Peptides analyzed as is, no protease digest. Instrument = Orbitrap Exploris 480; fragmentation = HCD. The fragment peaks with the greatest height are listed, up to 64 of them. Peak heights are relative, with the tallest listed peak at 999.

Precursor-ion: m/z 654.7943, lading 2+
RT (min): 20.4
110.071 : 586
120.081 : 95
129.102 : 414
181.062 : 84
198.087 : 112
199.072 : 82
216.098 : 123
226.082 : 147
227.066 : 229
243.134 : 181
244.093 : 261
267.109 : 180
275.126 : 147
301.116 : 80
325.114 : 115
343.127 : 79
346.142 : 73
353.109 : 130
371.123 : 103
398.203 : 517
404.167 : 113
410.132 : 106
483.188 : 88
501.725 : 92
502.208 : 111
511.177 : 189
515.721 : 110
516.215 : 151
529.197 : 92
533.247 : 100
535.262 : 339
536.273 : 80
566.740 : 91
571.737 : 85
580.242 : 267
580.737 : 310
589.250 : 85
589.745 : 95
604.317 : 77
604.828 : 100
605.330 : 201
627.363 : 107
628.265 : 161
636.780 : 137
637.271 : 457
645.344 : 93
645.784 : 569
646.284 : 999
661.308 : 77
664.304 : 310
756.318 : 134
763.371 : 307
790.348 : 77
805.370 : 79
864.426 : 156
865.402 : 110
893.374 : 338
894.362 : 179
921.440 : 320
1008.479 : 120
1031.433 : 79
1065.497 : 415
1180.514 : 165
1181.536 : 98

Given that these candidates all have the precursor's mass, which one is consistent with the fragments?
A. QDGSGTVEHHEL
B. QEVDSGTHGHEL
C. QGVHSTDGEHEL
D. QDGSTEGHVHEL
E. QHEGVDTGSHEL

(A)
b and y ions matched in the spectrum: 13 for A, 3 for B, 3 for C, 9 for D and 3 for E.

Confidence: confident, 99%
Annotation:
* 646.284 = prec-NH3^2
* 110.071 = immonium H
* 645.784 = prec-H2O^2
* 398.203 = y3
* 1065.497 = y10
* 535.262 = y4
* 893.374 = b9-H2O
* 921.440 = y8
* 580.737 = b11-NH3^2
* 664.304 = y5
* 763.371 = y6
* 580.242 = b11-H2O^2
* 244.093 = b2
* 227.066 = b2-NH3
* 243.134 = y2-H2O
* 267.109 = EH internal
* 894.362 = b9-NH3
* 1180.514 = y11
* 628.265 = b7-NH3
* 864.426 = y7
* 516.215 = b10-NH3^2
* 226.082 = b2-H2O
* 275.126 = HH internal
* 756.318 = b8-H2O
* 216.098 = a2
* 1008.479 = y9
* 404.167 = EHH internal
* 515.721 = b10-H2O^2
* 371.123 = b4-NH3
* 533.247 = y10^2
* 529.197 = b6-NH3
* 589.250 = b11^2
* 301.116 = b3
* 1031.433 = b10-NH3